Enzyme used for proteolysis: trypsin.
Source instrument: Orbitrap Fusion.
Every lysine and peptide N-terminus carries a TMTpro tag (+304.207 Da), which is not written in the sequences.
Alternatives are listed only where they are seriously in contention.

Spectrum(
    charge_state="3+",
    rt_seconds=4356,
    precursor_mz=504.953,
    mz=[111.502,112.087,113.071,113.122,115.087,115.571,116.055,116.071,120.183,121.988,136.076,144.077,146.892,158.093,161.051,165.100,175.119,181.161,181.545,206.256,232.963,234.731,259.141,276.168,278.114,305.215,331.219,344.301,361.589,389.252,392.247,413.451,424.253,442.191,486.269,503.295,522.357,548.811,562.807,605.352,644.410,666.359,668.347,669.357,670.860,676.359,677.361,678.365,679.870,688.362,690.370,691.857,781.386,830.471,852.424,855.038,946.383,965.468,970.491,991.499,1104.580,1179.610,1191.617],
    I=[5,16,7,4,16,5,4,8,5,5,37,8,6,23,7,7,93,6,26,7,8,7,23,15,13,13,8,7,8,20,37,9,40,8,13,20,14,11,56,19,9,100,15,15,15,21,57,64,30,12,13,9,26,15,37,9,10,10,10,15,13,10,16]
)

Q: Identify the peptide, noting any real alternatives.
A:
  SLRADYNLTR (very strong, 99%)

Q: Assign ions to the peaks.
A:
- 666.359: y5
- 175.119: y1
- 562.807: b7 2+
- 424.253: b5 2+
- 392.247: b1
- 136.076: imm(Y)
- 852.424: y7
- 781.386: y6
- 158.093: y1-NH3
- 259.141: y2-NH3
- 503.295: y4
- 389.252: y3
- 112.087: imm(R-NH3)
- 276.168: y2
- 991.499: y8-NH3
- 830.471: b5-NH3
- 1104.580: y9-NH3
- 486.269: y4-NH3
- 278.114: int(YN)
- 305.215: whole tag
- 644.410: b3-NH3
- 331.219: b3 2+

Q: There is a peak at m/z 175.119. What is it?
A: Ion y1 is the peak at m/z 175.119: the last residue (R), charge 1+.

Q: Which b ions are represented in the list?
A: b1, b3, b5 and b7.

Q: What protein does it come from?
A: Valine--tRNA ligase (Vars1, Q9Z1Q9), residues 1119 to 1128.